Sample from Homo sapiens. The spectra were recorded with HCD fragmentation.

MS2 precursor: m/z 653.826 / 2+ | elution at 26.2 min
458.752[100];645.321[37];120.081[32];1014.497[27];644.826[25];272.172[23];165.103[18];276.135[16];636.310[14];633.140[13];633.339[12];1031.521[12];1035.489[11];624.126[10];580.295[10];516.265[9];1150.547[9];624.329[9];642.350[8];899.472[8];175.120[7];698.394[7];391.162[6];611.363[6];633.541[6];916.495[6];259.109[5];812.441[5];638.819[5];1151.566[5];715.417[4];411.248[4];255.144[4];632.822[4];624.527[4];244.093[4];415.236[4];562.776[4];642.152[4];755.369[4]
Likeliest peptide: FQDSNSSLRPR
Match probability: 99%
Modified residues: none
Molecular formula: C54H87N19O19
Calculated mass: 1305.6426 Da
Backbone bonds with an ion: 7 of 10
From protein: Lysophosphatidic acid receptor 4 (LPAR4, Q99677)
Species: Homo sapiens
Residues the ladder does not order: S6-R9
Fragment assignments:
458.752[100] "y8++";645.321[37] "prec-NH3++";120.081[32] "imm(F)";1014.497[27] "y9-NH3";644.826[25] "prec-H2O++";272.172[23] "y2";165.103[18] "unknown";276.135[16] "b2";636.310[14] "unknown";633.140[13] "unknown";633.339[12] "unknown";1031.521[12] "y9";1035.489[11] "b9";624.126[10] "unknown";580.295[10] "y10++";516.265[9] "y9++";1150.547[9] "unknown";624.329[9] "unknown";642.350[8] "unknown";899.472[8] "y8-NH3";175.120[7] "y1";698.394[7] "y6-NH3";391.162[6] "b3";611.363[6] "y5-NH3";633.541[6] "unknown";916.495[6] "y8";259.109[5] "b2-NH3";812.441[5] "y7-NH3";638.819[5] "unknown";1151.566[5] "unknown";715.417[4] "y6";411.248[4] "y3-NH3";255.144[4] "y2-NH3";632.822[4] "unknown";624.527[4] "unknown";244.093[4] "internal-QD";415.236[4] "y7++";562.776[4] "unknown";642.152[4] "unknown";755.369[4] "unknown"